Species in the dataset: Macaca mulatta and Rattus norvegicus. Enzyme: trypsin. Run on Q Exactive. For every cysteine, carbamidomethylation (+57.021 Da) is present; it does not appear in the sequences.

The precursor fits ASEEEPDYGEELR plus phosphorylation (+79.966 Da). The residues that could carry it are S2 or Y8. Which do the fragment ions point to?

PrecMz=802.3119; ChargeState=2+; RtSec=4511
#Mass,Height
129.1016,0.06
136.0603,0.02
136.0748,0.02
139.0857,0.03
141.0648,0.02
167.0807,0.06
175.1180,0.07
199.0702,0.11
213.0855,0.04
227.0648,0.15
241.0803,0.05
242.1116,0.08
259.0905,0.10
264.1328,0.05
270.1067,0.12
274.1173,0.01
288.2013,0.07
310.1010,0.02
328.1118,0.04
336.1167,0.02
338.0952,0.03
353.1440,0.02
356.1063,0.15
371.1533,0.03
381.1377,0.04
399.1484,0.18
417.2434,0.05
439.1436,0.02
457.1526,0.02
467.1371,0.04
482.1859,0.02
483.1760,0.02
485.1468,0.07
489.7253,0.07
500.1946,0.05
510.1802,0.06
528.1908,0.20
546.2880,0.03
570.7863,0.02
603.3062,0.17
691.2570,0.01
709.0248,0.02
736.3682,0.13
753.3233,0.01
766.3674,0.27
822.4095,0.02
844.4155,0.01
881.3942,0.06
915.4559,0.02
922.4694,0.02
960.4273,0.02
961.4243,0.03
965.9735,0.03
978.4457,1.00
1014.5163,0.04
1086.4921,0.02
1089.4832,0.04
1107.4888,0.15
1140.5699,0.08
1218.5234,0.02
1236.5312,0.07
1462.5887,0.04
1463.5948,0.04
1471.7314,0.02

Site = S2; peptide = AS[Phospho]EEEPDYGEELR. Fits S2, not Y8: y6 at 766.3674, y8 at 978.4457 and y9 at 1107.4888.

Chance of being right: 99%
Peak annotations: 136.0748 immonium Y, 141.0648 b2-H3PO4, 175.1180 y1, 213.0855 int PD, 241.0803 int EE-H2O, 259.0905 int EE, 270.1067 b3-H3PO4, 288.2013 y2, 336.1167 int DYG, 399.1484 b4-H3PO4, 417.2434 y3, 489.7253 y8 2+, 528.1908 b5-H3PO4, 546.2880 y4, 603.3062 y5, 691.2570 int PDYGEE, 753.3233 precursor-H3PO4 2+, 766.3674 y6, 881.3942 y7, 960.4273 y8-H2O, 961.4243 y8-NH3, 978.4457 y8, 1089.4832 y9-H2O, 1107.4888 y9, 1218.5234 y10-H2O, 1236.5312 y10